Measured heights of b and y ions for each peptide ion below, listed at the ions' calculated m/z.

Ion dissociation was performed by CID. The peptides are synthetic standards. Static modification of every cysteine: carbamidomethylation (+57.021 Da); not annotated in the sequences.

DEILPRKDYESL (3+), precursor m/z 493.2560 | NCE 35
245.077 13 b2
358.161 3 b3
426.751 2 b7++
455.735 2 y7++
471.245 3 b4
484.264 8 b8++
504.261 8 y8++
560.803 24 y9++
617.346 100 y10++
630.317 3 b10++
673.833 8 b11++
681.867 1 y11++

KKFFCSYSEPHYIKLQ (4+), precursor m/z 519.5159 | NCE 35
260.160 1 y2
356.186 2 b5++
388.255 2 y3
401.235 7 y6++
426.556 2 y10+++
449.761 100 y7++
455.566 1 y11+++
471.220 5 b11+++
481.234 2 b7++
501.340 9 y4
508.910 3 y12+++
557.798 13 y9++
589.271 21 b9++
606.956 4 y14+++
637.797 3 b10++
639.330 14 y10++
643.662 5 b15+++
649.654 12 y15+++
664.403 12 y5
682.846 12 y11++
706.327 5 b11++
836.395 1 y13++
898.515 1 y7
909.930 1 y14++

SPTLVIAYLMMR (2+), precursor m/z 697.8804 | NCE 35
286.140 3 b3
306.159 20 y2
399.224 17 b4
437.200 34 y3
449.238 1 y7++
498.292 47 b5
550.284 28 y4
555.314 6 y9++
605.838 10 y10++
611.376 38 b6
654.364 25 y11++
682.413 50 b7
713.347 60 y5
784.384 57 y6
845.477 22 b8
897.469 100 y7
958.561 31 b9
996.537 57 y8
1089.601 21 b10
1109.621 5 y9
1210.669 6 y10
1220.642 6 b11

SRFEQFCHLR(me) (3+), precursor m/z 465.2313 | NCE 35
189.135 19 y1
196.108 2 b3++
220.142 15 y3++
244.140 7 b2
260.629 11 b4++
300.158 25 y4++
302.219 36 y2
324.659 12 b5++
373.692 35 y5++
391.209 9 b3
398.193 18 b6++
437.721 34 y6++
439.278 100 y3
478.208 2 b7++
502.243 9 y7++
520.251 33 b4
546.738 17 b8++
575.777 12 y8++
599.308 71 y4
603.280 10 b9++
648.310 60 b5
653.827 1 y9++
746.377 24 y5
795.378 26 b6
874.435 1 y6
955.409 8 b7

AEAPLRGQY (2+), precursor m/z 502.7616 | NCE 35
182.081 7 y1
201.087 36 b2
272.124 26 b3
367.161 54 y3
402.722 100 y7++
412.225 24 b8++
467.243 2 y8++
482.261 2 b5
523.262 6 y4
636.346 4 y5
638.362 10 b6
695.383 2 b7
733.399 82 y6
804.436 44 y7
823.442 19 b8